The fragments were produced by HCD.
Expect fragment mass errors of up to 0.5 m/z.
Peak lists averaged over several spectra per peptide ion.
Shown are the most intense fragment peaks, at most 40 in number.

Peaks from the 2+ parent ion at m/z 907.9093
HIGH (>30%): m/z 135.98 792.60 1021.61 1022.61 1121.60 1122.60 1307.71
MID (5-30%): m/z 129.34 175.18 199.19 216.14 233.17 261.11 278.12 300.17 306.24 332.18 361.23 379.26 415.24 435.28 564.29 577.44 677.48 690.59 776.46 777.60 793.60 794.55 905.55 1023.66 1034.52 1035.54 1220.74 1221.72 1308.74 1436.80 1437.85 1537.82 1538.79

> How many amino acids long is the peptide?
The peptide is 15 residues long.

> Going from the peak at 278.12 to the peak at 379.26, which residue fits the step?
Spacing 101.14 -> threonine (T), residue mass 101.05.

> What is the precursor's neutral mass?
Take the m/z, subtract 1.00728, multiply what remains by 2, and you get 1813.804 Da.

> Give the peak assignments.
175.18 = y1, 261.11 = b2-NH3, 278.12 = b2, 306.24 = y2, 361.23 = b3-H2O, 379.26 = b3, 435.28 = y3, 564.29 = y4, 577.44 = b5-H2O, 677.48 = y5, 776.46 = y6, 777.60 = y6 isotope, 905.55 = y7, 1021.61 = b9-H2O, 1034.52 = y8, 1035.54 = y8 isotope, 1121.60 = y9, 1122.60 = y9 isotope, 1220.74 = y10, 1221.72 = y10 isotope, 1307.71 = y11, 1308.74 = y11 isotope, 1436.80 = y12, 1437.85 = y12 isotope, 1537.82 = y13, 1538.79 = y13 isotope

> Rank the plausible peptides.
YNTESVSEEVLEEMR
Certainty: secure, 99%